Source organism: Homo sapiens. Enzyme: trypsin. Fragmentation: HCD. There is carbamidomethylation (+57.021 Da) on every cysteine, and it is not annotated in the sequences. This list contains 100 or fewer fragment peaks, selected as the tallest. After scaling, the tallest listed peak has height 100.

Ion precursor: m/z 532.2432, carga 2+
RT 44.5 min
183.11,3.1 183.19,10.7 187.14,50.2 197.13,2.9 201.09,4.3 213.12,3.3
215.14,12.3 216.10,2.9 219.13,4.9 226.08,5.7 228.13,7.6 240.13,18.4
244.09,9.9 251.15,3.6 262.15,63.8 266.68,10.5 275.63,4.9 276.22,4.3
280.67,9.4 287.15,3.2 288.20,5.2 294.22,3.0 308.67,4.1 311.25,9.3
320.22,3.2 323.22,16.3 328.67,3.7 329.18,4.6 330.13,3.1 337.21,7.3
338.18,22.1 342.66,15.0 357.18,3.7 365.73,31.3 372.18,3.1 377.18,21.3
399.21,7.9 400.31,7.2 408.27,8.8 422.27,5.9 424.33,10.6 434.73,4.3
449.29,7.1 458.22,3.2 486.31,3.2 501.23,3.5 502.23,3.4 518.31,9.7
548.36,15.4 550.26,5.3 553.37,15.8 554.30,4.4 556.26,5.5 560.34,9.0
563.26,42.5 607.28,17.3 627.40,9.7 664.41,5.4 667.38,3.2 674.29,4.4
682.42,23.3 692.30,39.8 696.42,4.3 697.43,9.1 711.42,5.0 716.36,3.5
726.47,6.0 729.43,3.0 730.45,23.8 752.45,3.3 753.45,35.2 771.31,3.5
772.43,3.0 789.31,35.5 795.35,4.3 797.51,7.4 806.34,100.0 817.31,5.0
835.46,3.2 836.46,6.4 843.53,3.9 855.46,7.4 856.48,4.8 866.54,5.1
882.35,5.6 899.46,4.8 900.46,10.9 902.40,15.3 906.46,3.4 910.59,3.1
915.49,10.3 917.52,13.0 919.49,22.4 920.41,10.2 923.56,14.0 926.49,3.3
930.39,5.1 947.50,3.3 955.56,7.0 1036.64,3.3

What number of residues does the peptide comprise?
A total of 8 residues.

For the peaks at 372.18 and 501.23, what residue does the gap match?
Observed 129.05, residue mass 129.04, matched to glutamate (E).

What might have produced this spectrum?
[Carbamyl]-TLNEWDSR
ID confidence: almost certain
Alternative assignments: none found

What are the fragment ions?
240.13: b2-H2O
262.15: y2
357.18: internal LNE
372.18: b3
377.18: y3
501.23: b4
563.26: y4
674.29: y5-H2O
692.30: y5
789.31: y6-NH3
806.34: y6
902.40: y7-NH3

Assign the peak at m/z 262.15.
m/z 262.15 is assigned as y2, that is, the last 2 residues (SR), charge 1+.

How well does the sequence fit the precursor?
Calculation gives m/z 532.2438, hence an error of -1.1 ppm.

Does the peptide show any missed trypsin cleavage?
Zero missed sites.